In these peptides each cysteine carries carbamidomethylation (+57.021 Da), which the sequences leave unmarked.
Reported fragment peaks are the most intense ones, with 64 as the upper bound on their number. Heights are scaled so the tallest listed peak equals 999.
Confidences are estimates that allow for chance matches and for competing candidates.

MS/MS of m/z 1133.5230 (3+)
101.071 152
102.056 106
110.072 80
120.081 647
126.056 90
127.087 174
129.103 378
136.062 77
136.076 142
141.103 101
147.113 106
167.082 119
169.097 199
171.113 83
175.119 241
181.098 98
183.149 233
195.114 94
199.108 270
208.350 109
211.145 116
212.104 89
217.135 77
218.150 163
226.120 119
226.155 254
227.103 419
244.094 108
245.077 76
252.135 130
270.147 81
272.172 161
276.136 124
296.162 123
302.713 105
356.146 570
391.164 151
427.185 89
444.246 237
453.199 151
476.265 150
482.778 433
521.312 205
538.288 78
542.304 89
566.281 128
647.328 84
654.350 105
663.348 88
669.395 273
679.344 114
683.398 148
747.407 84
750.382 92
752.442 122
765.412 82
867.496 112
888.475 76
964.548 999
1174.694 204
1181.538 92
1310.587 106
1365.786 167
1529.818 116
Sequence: KPALEDEDS[Phospho]DVEFQDAPEEPIPPTPKPEAK (highly likely, 90%)
Modifications: phosphorylation on S9 | Molecular formula: C146H225N34O57P | Explained intensity: 54% | Cleavages seen: 10 of 29 | Source protein: DNA topoisomerase 2 (NCU06338, V5IMJ3) | Organism: Neurospora crassa | Residues whose order the peaks leave open: K1-P2, A3-D6, E7-A16, P17-E19, P20-I21, P23-T24, P25-K26, P27-E28
Annotation:
| m/z | ion |
|---|---|
| 964.548 | y9 |
| 120.081 | immonium F |
| 356.146 | internal PEE |
| 482.778 | y9(2+) |
| 129.103 | y1-18 |
| 669.395 | y6 |
| 226.155 | b2 |
| 444.246 | y4 |
| 521.312 | b5-18 |
| 1174.694 | y11 |
| 218.150 | y2 |
| 101.071 | immonium Q |
| 453.199 | internal PEEP |
| 391.164 | internal FQD |
| 566.281 | internal PEEPI |
| 296.162 | internal PPT |
| 1529.818 | y14 |
| 867.496 | y8 |
| 1310.587 | b12-98 |
| 102.056 | immonium E |
| 147.113 | y1 |
| 654.350 | b6 |
| 1181.538 | b11-98 |
| 427.185 | internal APEE |
| 765.412 | y14(2+) |

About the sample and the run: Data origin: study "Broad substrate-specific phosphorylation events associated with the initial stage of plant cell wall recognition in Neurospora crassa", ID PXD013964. The material is from Neurospora crassa. Sample details: strain: FGSC 2489; genotype: wild type; medium: Vogel's salts, pre-grown on 2% sucrose; treatment: glucomannodextrins; dose: 2 mM; time: 2 minute; extract: IMAC phosphopeptide enrichment. The proteins had been digested by trypsin. MS instrument: Q Exactive.